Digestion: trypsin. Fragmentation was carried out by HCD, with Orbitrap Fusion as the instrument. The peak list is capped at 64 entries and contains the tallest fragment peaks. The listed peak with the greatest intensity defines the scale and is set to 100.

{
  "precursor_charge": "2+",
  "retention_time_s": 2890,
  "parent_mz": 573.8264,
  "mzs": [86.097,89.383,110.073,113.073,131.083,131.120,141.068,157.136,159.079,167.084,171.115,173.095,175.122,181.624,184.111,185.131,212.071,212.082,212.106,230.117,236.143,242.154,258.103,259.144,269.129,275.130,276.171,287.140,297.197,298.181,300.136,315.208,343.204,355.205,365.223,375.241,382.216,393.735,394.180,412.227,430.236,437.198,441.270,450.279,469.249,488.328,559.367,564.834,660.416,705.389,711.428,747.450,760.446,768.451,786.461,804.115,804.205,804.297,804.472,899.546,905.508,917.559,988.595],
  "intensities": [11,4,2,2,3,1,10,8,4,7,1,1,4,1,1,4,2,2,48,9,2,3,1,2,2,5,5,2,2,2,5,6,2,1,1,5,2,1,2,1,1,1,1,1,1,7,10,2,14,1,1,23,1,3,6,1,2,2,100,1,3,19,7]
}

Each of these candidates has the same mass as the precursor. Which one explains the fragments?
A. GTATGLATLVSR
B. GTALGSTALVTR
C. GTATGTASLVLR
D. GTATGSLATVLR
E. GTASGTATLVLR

GTALGSTALVTR, candidate B. Series b and y, matched ions: 5 for A, 13 for B, 5 for C, 7 for D and 5 for E.

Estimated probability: 99%
Peak labels: 86.097 [imm L/I]; 131.083 [a2]; 141.068 [b2-H2O]; 157.136 [int AL-CO]; 159.079 [b2]; 171.115 [int LG]; 173.095 [int TA]; 175.122 [y1]; 185.131 [int AL]; 212.106 [b3-H2O]; 230.117 [b3]; 242.154 [int ALG]; 259.144 [y2-NH3]; 276.171 [y2]; 315.208 [a4]; 343.204 [b4]; 365.223 [y7-H2O(2+)]; 375.241 [y3]; 382.216 [b5-H2O]; 393.735 [y8-H2O(2+)]; 450.279 [y9-H2O(2+)]; 469.249 [b6-H2O]; 488.328 [y4]; 559.367 [y5]; 564.834 [p-H2O(2+)]; 660.416 [y6]; 747.450 [y7]; 786.461 [y8-H2O]; 804.472 [y8]; 899.546 [y9-H2O]; 917.559 [y9]; 988.595 [y10]